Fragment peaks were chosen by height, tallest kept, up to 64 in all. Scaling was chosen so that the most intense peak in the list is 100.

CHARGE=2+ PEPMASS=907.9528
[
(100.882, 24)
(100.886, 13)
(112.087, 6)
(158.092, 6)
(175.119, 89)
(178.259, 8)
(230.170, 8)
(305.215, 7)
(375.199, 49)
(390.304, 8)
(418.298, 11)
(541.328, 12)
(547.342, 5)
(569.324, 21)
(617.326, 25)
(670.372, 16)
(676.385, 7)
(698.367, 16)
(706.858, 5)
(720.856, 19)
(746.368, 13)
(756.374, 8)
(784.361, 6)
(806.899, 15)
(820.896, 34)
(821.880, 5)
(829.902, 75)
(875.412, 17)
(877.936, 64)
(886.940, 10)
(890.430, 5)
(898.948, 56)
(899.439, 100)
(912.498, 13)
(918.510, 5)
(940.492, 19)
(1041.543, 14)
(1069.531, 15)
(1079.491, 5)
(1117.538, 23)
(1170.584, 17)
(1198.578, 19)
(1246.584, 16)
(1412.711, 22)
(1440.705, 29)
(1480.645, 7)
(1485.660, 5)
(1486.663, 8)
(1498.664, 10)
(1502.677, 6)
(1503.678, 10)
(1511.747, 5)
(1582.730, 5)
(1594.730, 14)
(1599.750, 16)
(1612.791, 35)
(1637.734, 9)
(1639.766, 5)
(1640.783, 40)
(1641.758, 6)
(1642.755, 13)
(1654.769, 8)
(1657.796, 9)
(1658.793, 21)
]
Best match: [TMTpro]-IEELEEEIEAER and a sodium ion in place of a proton (+21.982 Da), position not fixed by the fragments, probability 0.45; alternatively [TMTpro]-IEELEEELEAER with a sodium ion in place of a proton (+21.982 Da); the site is not settled, probability 0.45
Leucine and isoleucine cannot be told apart here.
Measured neutral mass: 1813.891 Da
Peak assignments, assuming the first:
[
(100.882, 24) [n/a]
(100.886, 13) [n/a]
(112.087, 6) [imm(R-NH3)]
(158.092, 6) [y1-NH3]
(175.119, 89) [y1]
(178.259, 8) [n/a]
(230.170, 8) [n/a]
(305.215, 7) [intact tag]
(375.199, 49) [y3]
(390.304, 8) [a1]
(418.298, 11) [b1]
(541.328, 12) [a2]
(547.342, 5) [n/a]
(569.324, 21) [b2]
(617.326, 25) [y5]
(670.372, 16) [a3]
(676.385, 7) [n/a]
(698.367, 16) [b3]
(706.858, 5) [n/a]
(720.856, 19) [n/a]
(746.368, 13) [y6]
(756.374, 8) [n/a]
(784.361, 6) [n/a]
(806.899, 15) [n/a]
(820.896, 34) [n/a]
(821.880, 5) [n/a]
(829.902, 75) [n/a]
(875.412, 17) [y7]
(877.936, 64) [n/a]
(886.940, 10) [n/a]
(890.430, 5) [n/a]
(898.948, 56) [precursor-H2O(2+)]
(899.439, 100) [precursor-NH3(2+)]
(912.498, 13) [a5]
(918.510, 5) [n/a]
(940.492, 19) [b5]
(1041.543, 14) [a6]
(1069.531, 15) [b6]
(1079.491, 5) [n/a]
(1117.538, 23) [y9]
(1170.584, 17) [a7]
(1198.578, 19) [b7]
(1246.584, 16) [y10]
(1412.711, 22) [a9]
(1440.705, 29) [b9]
(1480.645, 7) [n/a]
(1485.660, 5) [n/a]
(1486.663, 8) [n/a]
(1498.664, 10) [n/a]
(1502.677, 6) [n/a]
(1503.678, 10) [n/a]
(1511.747, 5) [b10]
(1582.730, 5) [n/a]
(1594.730, 14) [n/a]
(1599.750, 16) [n/a]
(1612.791, 35) [a11]
(1637.734, 9) [n/a]
(1639.766, 5) [n/a]
(1640.783, 40) [b11]
(1641.758, 6) [n/a]
(1642.755, 13) [n/a]
(1654.769, 8) [n/a]
(1657.796, 9) [n/a]
(1658.793, 21) [n/a]
]

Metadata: In terms of species, the sample is from Mus musculus. Protein cleavage by trypsin. Recorded with HCD fragmentation (instrument: Orbitrap Fusion Lumos).